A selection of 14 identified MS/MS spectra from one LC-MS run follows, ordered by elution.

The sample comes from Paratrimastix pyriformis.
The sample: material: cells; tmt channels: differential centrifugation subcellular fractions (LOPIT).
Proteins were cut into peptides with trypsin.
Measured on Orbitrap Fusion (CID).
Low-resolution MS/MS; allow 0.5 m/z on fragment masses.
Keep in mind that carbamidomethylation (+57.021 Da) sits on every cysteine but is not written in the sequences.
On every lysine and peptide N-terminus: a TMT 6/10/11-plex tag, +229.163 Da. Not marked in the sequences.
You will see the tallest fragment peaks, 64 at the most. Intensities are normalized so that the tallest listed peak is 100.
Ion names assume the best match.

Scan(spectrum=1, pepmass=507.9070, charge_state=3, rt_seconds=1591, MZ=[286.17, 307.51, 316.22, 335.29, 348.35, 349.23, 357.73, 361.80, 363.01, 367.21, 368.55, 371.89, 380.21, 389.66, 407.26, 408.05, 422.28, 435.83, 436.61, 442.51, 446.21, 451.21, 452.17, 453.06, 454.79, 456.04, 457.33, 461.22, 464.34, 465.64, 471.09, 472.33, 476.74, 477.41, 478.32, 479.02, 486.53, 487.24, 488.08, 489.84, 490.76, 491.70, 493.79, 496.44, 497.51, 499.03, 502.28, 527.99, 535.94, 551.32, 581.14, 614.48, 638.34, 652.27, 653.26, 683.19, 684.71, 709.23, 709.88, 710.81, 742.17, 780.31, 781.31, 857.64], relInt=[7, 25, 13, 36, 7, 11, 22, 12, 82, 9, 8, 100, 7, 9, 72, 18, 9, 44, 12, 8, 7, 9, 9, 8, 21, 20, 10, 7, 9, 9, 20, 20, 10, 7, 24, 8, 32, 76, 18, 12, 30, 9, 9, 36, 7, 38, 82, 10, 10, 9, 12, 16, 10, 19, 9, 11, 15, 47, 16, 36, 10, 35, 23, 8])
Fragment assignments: 367.21 (b1), 371.89 (b4++), 407.26 (b5++), 435.83 (b6++), 452.17 (y3), 454.79 (y8++), 499.03 (a2), 502.28 (parent-H2O+++), 535.94 (b8++), 581.14 (y4), 652.27 (y5), 653.26 (y5 M+1), 709.23 (y6), 742.17 (b4), 780.31 (y7), 781.31 (y7 M+1)
Likeliest peptide: HCSQAGAENYR
How sure: 99%
Competing matches: none
Elemental formula: C59[13C]4H97N20[15N]O21S; Error: -0.1 ppm; Taxon: Paratrimastix pyriformis; Order not shown by the fragments: C2-S3, N9-R11

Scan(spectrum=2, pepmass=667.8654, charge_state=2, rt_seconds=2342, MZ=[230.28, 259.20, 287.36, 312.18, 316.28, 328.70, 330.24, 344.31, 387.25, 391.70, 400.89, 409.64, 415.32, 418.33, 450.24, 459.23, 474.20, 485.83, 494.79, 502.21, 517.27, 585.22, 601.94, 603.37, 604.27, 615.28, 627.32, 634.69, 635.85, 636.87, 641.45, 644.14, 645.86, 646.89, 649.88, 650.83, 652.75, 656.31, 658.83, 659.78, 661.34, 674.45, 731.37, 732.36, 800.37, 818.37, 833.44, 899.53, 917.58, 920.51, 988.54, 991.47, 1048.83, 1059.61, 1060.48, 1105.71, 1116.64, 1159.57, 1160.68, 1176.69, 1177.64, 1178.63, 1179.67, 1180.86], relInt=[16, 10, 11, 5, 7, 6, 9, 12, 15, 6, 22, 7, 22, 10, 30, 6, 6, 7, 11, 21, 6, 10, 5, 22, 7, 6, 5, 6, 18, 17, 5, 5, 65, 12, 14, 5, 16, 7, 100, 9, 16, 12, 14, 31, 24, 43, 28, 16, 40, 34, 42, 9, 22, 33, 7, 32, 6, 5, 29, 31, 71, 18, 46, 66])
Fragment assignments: 259.20 (a1 or y2-NH3), 287.36 (b1), 316.28 (a2), 330.24 (y3-NH3), 344.31 (b2), 387.25 (a3), 415.32 (b3), 418.33 (y4), 474.20 (a4), 502.21 (b4), 517.27 (y5), 585.22 (b5-H2O), 603.37 (b5), 604.27 (b5 M+1), 656.31 (b6-H2O), 658.83 (parent-H2O++), 661.34 (y7), 674.45 (b6), 731.37 (b7), 732.36 (y8), 800.37 (b8-H2O), 818.37 (b8), 833.44 (y9), 899.53 (b9-H2O), 917.58 (b9), 920.51 (y10), 988.54 (b10), 991.47 (y11), 1059.61 (b11), 1060.48 (b11 M+1), 1160.68 (b12)
Likeliest peptide: GGASTAGSVAATR
How sure: 99%
Competing matches: none
Elemental formula: C51[13C]4H96N17[15N]O20; Error: +0.7 ppm; Taxon: Paratrimastix pyriformis; Order not shown by the fragments: none

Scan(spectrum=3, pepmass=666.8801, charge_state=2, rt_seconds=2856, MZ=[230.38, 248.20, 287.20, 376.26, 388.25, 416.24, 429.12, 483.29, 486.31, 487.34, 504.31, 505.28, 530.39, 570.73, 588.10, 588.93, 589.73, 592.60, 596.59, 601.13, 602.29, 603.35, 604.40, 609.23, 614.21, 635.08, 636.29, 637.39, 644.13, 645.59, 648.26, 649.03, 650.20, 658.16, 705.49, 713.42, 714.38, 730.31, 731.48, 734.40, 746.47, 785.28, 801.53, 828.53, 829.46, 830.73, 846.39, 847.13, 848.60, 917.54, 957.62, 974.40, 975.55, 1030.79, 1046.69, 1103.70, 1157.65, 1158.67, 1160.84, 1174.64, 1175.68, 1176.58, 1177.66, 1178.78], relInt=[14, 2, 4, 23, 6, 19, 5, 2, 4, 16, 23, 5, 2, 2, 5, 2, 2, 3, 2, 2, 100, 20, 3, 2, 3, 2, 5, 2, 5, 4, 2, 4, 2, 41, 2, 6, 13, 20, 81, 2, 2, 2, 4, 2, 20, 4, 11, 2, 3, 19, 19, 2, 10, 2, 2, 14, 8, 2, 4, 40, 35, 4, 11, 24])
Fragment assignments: 287.20 (b1), 376.26 (y1), 388.25 (a2), 416.24 (b2), 486.31 (y2-H2O), 487.34 (b3 or y2-NH3), 504.31 (y2), 505.28 (y2 M+1), 602.29 (b4), 658.16 (parent-H2O++), 714.38 (y4-NH3), 730.31 (b5), 731.48 (y4), 828.53 (y5-H2O), 829.46 (b6), 846.39 (y5), 917.54 (y6), 957.62 (b7), 1046.69 (y7)
Likeliest peptide: GEADQVQK
How sure: 99%
Competing matches: none
Elemental formula: C51[13C]8H99N13[15N]2O19; Error: +0.4 ppm; Taxon: Paratrimastix pyriformis; Order not shown by the fragments: none

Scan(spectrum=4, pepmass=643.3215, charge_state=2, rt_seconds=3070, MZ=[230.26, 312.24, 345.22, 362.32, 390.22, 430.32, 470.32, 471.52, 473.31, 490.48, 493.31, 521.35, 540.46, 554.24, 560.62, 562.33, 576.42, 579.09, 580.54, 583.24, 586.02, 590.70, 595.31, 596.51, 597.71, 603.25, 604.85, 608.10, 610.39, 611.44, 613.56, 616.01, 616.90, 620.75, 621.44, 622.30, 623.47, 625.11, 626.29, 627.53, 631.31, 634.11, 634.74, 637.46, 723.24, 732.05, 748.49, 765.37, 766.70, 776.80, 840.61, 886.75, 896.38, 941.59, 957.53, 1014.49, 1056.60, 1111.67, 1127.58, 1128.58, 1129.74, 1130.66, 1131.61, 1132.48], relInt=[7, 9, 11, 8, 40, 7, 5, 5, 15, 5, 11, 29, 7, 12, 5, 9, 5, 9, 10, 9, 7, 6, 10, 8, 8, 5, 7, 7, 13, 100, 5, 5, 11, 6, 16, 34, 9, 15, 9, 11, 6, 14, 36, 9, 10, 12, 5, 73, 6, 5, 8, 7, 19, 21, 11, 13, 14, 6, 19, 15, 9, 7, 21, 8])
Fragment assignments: 312.24 (y3-NH3), 362.32 (a1), 390.22 (b1), 493.31 (a2), 521.35 (b2), 554.24 (y5), 611.44 (y6), 634.74 (parent-H2O++), 748.49 (y8-NH3), 765.37 (y8), 896.38 (y9), 957.53 (b7), 1014.49 (b8), 1111.67 (b9)
Likeliest peptide: CMPGGPQGPR
How sure: 99%
Competing matches: none
Elemental formula: C50[13C]4H89N16[15N]O15S2; Error: +1.1 ppm; Taxon: Paratrimastix pyriformis; Order not shown by the fragments: P3-G4, P6-Q7

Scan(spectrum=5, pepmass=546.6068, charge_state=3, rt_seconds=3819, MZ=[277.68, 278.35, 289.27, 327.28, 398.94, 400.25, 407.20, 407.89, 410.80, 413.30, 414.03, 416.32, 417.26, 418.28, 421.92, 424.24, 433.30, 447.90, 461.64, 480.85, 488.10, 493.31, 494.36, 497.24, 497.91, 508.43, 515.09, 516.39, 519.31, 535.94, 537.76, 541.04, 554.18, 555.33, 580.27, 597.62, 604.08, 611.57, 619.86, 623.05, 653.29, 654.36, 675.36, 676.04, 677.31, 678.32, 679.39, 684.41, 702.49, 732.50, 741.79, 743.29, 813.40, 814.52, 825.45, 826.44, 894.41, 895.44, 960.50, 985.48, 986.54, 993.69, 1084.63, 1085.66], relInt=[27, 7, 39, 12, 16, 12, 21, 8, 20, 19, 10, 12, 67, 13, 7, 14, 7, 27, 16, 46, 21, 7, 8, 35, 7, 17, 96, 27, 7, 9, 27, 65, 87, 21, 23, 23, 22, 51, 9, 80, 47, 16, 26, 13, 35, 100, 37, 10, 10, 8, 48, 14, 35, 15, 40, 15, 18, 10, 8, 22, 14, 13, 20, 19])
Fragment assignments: 277.68 (y5++), 289.27 (y3), 327.28 (y6++), 400.25 (y4-NH3), 407.20 (y7++), 416.32 (b2), 417.26 (y4), 418.28 (y4 M+1), 480.85 (y8++), 493.31 (b6++), 497.24 (b3-H2O), 515.09 (b3), 541.04 (parent-H2O+++), 554.18 (y5), 555.33 (y5 M+1), 611.57 (b8++), 653.29 (y6), 654.36 (y6 M+1), 675.36 (b9++), 678.32 (b4), 679.39 (b4 M+1), 732.50 (b11++), 813.40 (y7), 814.52 (y7 M+1), 825.45 (b5), 826.44 (b5 M+1), 960.50 (y8), 985.48 (b6), 986.54 (b6 M+1), 1084.63 (b7)
Likeliest peptide: GEVYFCVHQGGR
How sure: 99%
Competing matches: none
Elemental formula: C69[13C]4H109N20[15N]O20S; Error: +0.2 ppm; Order not shown by the fragments: G1-E2

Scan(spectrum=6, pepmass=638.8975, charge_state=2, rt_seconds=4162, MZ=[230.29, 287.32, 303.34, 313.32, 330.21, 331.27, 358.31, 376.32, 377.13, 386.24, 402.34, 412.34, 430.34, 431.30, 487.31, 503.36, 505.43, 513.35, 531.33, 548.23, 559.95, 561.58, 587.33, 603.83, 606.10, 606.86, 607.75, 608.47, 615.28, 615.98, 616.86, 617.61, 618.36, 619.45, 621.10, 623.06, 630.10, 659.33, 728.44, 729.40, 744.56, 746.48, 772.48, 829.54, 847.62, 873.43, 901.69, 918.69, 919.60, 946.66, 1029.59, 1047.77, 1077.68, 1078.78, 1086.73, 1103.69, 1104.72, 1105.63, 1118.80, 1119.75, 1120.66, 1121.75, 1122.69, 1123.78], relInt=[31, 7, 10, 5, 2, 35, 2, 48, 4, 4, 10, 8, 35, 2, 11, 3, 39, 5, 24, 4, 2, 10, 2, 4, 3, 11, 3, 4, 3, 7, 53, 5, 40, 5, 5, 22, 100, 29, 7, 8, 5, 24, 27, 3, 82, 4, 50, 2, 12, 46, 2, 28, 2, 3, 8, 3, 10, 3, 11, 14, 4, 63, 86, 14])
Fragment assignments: 303.34 (a1), 331.27 (b1), 358.31 (y1-H2O), 376.32 (y1), 377.13 (y1 M+1), 402.34 (a2), 412.34 (b2-H2O), 430.34 (b2), 431.30 (b2 M+1), 487.31 (y2-H2O), 503.36 (a3), 505.43 (y2), 513.35 (b3-H2O), 531.33 (b3), 618.36 (y3), 619.45 (y3 M+1), 630.10 (parent-H2O++), 659.33 (b4), 728.44 (y4-H2O), 729.40 (y4-NH3), 744.56 (a5), 746.48 (y4), 772.48 (b5), 829.54 (y5-H2O), 847.62 (y5), 901.69 (b6), 946.66 (y6)
Likeliest peptide: TVTQLEK
How sure: 99%
Competing matches: none
Elemental formula: C51[13C]8H103N11[15N]2O17; Error: +0.0 ppm; Taxon: Paratrimastix pyriformis; Order not shown by the fragments: none

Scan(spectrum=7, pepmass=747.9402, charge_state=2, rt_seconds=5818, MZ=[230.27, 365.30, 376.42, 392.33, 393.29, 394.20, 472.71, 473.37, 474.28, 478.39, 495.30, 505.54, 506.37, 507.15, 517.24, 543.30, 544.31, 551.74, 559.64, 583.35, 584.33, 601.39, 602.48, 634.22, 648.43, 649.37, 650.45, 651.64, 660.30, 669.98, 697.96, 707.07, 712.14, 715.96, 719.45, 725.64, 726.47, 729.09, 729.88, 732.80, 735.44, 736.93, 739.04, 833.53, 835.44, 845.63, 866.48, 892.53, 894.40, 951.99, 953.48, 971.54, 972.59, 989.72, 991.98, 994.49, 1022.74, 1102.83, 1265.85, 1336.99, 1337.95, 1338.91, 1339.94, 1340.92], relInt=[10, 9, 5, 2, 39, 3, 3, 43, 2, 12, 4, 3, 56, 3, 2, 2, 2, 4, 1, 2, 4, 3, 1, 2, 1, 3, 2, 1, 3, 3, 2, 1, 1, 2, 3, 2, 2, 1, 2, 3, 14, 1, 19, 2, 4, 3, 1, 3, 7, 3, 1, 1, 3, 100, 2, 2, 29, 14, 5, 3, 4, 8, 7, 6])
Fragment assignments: 365.30 (a1), 376.42 (y1), 393.29 (b1), 394.20 (b1 M+1), 473.37 (y2), 474.28 (y2 M+1), 478.39 (a2), 495.30 (y7++), 506.37 (b2), 584.33 (y3-NH3), 601.39 (y3), 602.48 (y3 M+1), 660.30 (b4), 719.45 (a5), 739.04 (parent-H2O++), 835.44 (y5), 892.53 (y6), 894.40 (b6), 972.59 (y7-NH3), 989.72 (y7), 1022.74 (b7), 1102.83 (y8)
Likeliest peptide: YLPGSFQPK
How sure: 99%
Competing matches: none
Elemental formula: C66[13C]8H113N13[15N]2O17; Error: +0.7 ppm; Taxon: Paratrimastix pyriformis; Order not shown by the fragments: S5-F6

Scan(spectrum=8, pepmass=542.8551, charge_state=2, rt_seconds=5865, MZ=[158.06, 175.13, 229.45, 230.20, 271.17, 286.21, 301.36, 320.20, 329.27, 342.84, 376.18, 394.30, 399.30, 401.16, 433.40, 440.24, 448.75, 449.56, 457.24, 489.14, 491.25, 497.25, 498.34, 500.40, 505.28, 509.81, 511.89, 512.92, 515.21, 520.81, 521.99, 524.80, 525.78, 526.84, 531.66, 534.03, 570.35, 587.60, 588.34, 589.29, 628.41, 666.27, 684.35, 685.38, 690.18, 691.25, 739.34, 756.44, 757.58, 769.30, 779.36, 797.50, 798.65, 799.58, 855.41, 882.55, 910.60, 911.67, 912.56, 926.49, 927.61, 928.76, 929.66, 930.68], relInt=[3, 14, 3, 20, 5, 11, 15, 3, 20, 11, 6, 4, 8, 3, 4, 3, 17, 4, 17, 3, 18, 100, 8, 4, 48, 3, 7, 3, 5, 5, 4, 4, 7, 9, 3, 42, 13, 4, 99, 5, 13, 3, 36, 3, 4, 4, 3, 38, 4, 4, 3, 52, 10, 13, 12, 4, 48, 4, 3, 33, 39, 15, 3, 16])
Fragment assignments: 158.06 (y1-NH3), 175.13 (y1), 271.17 (y2-NH3), 301.36 (a1), 329.27 (b1), 401.16 (y3), 440.24 (b2-NH3), 457.24 (b2), 534.03 (parent-H2O++), 570.35 (b3), 628.41 (y5), 684.35 (b4), 685.38 (b4 M+1), 739.34 (y6-NH3), 756.44 (y6), 757.58 (y6 M+1), 797.50 (b5), 798.65 (b5 M+1), 882.55 (a6), 910.60 (b6), 911.67 (b6 M+1)
Likeliest peptide: VQLNLLR
How sure: 99%
Competing matches: none
Elemental formula: C46[13C]4H90N13[15N]O12; Error: -1.0 ppm; Order not shown by the fragments: none

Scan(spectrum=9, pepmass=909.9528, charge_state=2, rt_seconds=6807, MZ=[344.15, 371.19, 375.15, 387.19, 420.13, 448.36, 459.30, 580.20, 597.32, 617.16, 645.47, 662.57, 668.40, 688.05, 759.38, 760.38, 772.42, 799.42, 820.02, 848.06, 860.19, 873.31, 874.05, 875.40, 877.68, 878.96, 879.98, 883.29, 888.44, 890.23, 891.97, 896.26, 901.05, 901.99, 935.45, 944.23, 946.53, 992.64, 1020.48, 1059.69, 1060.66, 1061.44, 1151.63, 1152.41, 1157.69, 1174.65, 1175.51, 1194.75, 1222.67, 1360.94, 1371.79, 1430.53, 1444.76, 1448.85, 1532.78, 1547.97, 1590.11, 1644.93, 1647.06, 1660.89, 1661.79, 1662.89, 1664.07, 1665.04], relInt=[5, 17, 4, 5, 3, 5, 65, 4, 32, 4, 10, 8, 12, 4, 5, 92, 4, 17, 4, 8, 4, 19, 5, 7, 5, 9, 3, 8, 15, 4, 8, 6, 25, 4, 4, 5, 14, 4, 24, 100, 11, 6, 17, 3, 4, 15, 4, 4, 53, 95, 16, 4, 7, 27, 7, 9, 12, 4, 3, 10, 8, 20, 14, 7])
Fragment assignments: 344.15 (b2), 371.19 (y3), 459.30 (b3), 597.32 (y5), 645.47 (b5), 668.40 (y6), 760.38 (b6), 799.42 (y7), 873.31 (b7), 901.05 (parent-H2O++), 946.53 (y8), 992.64 (a8), 1020.48 (b8), 1059.69 (y9), 1060.66 (y9 M+1), 1151.63 (b9), 1157.69 (y10-NH3), 1174.65 (y10), 1175.51 (y10 M+1), 1222.67 (b10), 1360.94 (y12), 1448.85 (b12), 1532.78 (y14), 1547.97 (b13), 1644.93 (b14)
Likeliest peptide: GGDGEDLFMAPEVPR
How sure: 99%
Competing matches: none
Elemental formula: C76[13C]4H124N19[15N]O26S; Error: +4.9 ppm; Taxon: Paratrimastix pyriformis; Order not shown by the fragments: G4-E5, P11-E12

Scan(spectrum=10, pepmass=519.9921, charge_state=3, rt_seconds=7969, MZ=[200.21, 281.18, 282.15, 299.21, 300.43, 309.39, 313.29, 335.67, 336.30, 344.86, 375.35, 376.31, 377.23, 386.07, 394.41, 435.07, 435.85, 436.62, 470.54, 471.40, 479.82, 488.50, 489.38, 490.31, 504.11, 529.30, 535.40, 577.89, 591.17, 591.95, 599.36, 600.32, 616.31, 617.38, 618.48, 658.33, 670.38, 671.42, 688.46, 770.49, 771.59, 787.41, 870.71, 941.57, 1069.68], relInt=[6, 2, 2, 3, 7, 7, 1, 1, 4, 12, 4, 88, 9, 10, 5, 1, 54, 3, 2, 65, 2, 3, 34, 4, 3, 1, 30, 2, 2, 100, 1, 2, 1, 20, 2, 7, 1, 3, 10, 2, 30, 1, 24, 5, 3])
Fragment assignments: 309.39 (y3++), 344.86 (y4++), 376.31 (y1), 377.23 (y1 M+1), 394.41 (y5++), 435.85 (b6++), 471.40 (b7++ or y2-H2O), 489.38 (y2), 490.31 (y2 M+1), 535.40 (b8++), 591.95 (b9++), 600.32 (y3-NH3), 617.38 (y3), 618.48 (y3 M+1), 658.33 (b4), 671.42 (y4-NH3), 688.46 (y4), 771.59 (b5), 870.71 (b6), 941.57 (b7), 1069.68 (b8)
Likeliest peptide: ALDEIVAQLK
How sure: 99%
Competing matches: none
Elemental formula: C65[13C]8H126N14[15N]2O20; Error: +0.1 ppm; Taxon: Paratrimastix pyriformis; Order not shown by the fragments: A1-E4

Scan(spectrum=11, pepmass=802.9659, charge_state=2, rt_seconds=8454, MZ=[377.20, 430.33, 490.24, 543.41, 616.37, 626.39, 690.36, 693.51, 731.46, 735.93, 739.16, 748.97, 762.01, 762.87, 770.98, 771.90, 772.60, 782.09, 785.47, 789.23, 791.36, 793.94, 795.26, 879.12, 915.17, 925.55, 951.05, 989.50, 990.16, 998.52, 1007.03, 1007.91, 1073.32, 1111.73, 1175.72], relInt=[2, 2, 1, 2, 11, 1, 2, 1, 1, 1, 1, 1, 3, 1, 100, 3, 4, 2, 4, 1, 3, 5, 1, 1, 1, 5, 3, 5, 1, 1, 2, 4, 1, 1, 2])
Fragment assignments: 616.37 (y5), 793.94 (parent-H2O++), 989.50 (b7)
Likeliest peptide: TVLM(ox)LADQLISR
How sure: 90%
Competing matches: none
Elemental formula: C67[13C]4H126N17[15N]O21S; Error: +0.1 ppm; Order not shown by the fragments: T1-D7, Q8-R12

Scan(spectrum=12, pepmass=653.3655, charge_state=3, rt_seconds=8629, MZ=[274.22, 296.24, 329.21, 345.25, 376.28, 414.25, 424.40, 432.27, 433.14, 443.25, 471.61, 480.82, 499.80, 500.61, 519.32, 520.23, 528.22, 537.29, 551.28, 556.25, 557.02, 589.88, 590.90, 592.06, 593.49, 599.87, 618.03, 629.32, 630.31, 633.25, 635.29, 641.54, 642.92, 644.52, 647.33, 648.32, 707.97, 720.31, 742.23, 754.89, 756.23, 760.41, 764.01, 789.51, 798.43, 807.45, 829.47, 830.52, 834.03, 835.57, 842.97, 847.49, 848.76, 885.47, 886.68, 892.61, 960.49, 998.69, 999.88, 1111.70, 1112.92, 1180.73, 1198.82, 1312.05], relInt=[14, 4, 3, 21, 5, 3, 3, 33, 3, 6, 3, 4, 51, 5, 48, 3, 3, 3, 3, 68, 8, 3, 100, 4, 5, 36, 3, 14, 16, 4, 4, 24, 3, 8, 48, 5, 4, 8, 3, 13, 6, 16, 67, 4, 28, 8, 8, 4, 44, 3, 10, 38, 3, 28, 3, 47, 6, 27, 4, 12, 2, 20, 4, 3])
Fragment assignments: 274.22 (y2), 345.25 (y3), 414.25 (y4-H2O), 424.40 (y8++), 432.27 (y4), 433.14 (y4 M+1), 480.82 (y9++), 499.80 (b6++), 519.32 (y5), 520.23 (y5 M+1), 537.29 (y10++), 556.25 (b7++), 590.90 (b8-H2O++), 599.87 (b8++), 629.32 (y6-H2O), 630.31 (y6-NH3), 647.33 (y6), 648.32 (y6 M+1), 754.89 (b11-H2O++), 760.41 (y7), 764.01 (b11++), 798.43 (b12-H2O++), 807.45 (b12++), 829.47 (y8-H2O), 830.52 (y8-H2O M+1), 834.03 (b13-H2O++), 842.97 (b13++), 847.49 (y8), 885.47 (b5), 892.61 (b14++), 960.49 (y9), 998.69 (b6), 999.88 (b6 M+1), 1111.70 (b7), 1180.73 (b8-H2O), 1198.82 (b8)
Likeliest peptide: SLYYELLSLQSSAVR
How sure: 99%
Competing matches: none
Elemental formula: C86[13C]4H145N20[15N]O27; Error: +1.2 ppm; Taxon: Paratrimastix pyriformis; Order not shown by the fragments: S1-E5

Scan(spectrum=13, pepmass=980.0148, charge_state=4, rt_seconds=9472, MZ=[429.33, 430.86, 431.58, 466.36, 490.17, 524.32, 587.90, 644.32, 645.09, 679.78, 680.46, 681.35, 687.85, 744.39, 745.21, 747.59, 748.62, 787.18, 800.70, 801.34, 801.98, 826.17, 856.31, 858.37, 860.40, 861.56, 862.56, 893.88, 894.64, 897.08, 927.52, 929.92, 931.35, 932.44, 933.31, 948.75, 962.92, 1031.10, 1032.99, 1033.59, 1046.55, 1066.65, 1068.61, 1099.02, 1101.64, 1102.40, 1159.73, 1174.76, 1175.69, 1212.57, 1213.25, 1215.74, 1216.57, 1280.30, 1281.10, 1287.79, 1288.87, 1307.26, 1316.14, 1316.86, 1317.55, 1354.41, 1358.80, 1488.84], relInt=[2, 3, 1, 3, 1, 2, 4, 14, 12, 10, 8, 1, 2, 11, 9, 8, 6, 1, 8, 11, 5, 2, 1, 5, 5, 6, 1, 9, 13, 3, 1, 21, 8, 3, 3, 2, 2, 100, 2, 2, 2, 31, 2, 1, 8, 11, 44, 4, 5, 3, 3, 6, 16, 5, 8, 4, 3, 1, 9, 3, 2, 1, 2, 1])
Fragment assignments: 644.32 (b9++), 679.78 (b10++), 744.39 (b11++), 860.40 (b5), 861.56 (y17++), 893.88 (b14++), 931.35 (b6), 1101.64 (y23++), 1215.74 (y25++), 1280.30 (y26++), 1316.14 (b23-H2O++ or y27++), 1358.80 (b10)
Likeliest peptide: LFQEIADQLAEIDAAPVAAARPEGPAQAQAQAEAAR
How sure: 90%
Competing matches: none
Elemental formula: C167[13C]4H275N48[15N]O56; Error: +0.5 ppm; Taxon: Paratrimastix pyriformis; Order not shown by the fragments: L1-I5, D7-L9, I12-D13, A15-A19, A20-R36

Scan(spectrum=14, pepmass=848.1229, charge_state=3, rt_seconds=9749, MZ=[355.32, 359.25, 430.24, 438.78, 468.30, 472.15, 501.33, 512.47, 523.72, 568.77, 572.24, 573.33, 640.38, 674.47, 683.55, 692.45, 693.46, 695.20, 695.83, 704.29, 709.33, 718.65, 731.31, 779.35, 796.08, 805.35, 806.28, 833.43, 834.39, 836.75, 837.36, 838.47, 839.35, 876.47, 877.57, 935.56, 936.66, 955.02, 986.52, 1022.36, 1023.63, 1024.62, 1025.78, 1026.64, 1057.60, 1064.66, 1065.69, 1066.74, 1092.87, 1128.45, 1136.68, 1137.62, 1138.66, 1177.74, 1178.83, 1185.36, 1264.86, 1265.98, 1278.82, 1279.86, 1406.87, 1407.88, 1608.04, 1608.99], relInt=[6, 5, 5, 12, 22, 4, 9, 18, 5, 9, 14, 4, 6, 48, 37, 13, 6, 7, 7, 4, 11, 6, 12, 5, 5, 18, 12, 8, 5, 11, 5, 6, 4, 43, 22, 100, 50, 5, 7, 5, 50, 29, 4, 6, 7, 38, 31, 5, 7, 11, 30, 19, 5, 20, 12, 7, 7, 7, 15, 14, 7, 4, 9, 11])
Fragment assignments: 355.32 (y7++), 359.25 (y3), 430.24 (y4), 438.78 (b6++), 468.30 (y9++), 501.33 (y5), 512.47 (b7++), 572.24 (y6), 573.33 (y6 M+1), 674.47 (b10-H2O++ or b4-H2O), 683.55 (b10++), 692.45 (b4), 693.46 (b4 M+1), 709.33 (y7), 805.35 (b5), 806.28 (b5 M+1), 838.47 (y8), 876.47 (b6), 877.57 (b6 M+1), 935.56 (y9), 936.66 (y9 M+1), 1023.63 (b7), 1024.62 (b7 M+1), 1064.66 (y10), 1065.69 (y10 M+1), 1092.87 (b18++), 1128.45 (b19++), 1136.68 (b8), 1137.62 (b8 M+1), 1177.74 (y11), 1178.83 (y11 M+1), 1264.86 (b9), 1278.82 (y12), 1279.86 (y12 M+1), 1406.87 (y13), 1407.88 (y13 M+1), 1608.04 (b12)
Likeliest peptide: FDEALAFIQTLEPEHAAAALR
How sure: 99%
Competing matches: none
Elemental formula: C113[13C]4H181N28[15N]O34; Error: +1.5 ppm; Taxon: Paratrimastix pyriformis; Order not shown by the fragments: F1-A4, L20-R21